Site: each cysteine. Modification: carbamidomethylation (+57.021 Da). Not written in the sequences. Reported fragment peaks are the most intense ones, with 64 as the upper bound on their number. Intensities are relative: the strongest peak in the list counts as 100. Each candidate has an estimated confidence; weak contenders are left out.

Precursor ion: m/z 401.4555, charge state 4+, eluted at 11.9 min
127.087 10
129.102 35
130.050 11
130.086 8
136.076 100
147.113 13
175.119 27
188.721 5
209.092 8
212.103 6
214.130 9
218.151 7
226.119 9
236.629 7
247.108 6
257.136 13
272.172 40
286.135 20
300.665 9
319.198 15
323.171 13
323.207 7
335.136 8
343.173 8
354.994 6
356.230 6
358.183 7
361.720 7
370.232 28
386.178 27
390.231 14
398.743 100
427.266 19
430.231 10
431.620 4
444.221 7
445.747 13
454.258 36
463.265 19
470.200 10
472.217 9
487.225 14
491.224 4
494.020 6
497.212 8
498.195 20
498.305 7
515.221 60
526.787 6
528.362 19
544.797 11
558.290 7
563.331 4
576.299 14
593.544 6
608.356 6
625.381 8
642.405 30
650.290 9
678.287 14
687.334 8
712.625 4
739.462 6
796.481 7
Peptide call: [Carbamyl]-GREEYEGPNKKPR, high
PTMs: carbamylation on the N-terminus | Precursor error: +1.2 ppm | From protein: Splicing factor, proline- and glutamine-rich (SFPQ, P23246) | Neutral mass: 1601.793 Da | Residues whose order the peaks leave open: G1-R2
Fragment ions: 175.12 (y1) | 272.17 (y2) | 528.36 (y4) | 642.41 (y5) | 739.46 (y6) | 370.23 (y6++) | 796.48 (y7) | 398.74 (y7++) | 463.27 (y8++) | 544.80 (y9++) | 257.14 (b2) | 386.18 (b3) | 515.22 (b4) | 678.29 (b5) | 625.38 (y5-NH3) | 361.72 (y6-NH3++) | 390.23 (y7-NH3++) | 454.26 (y8-H2O++) | 497.21 (b4-H2O) | 498.20 (b4-NH3) | 358.18 (a3) | 487.23 (a4) | 650.29 (a5) | 212.10 (internal PN) | 136.08 (imm. Y)

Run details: This sample is of Homo sapiens origin. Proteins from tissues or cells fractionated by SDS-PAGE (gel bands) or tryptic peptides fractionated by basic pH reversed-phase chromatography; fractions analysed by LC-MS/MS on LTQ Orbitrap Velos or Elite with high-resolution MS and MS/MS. Experimental condition: clinical group: histologically normal; time: fetal; material: ovary; extract: basic reversed-phase peptide fractionation; method: basic reversed-phase fractionation, LTQ Orbitrap Elite; fraction: 03. The protease here was trypsin. Fragmentation used: HCD.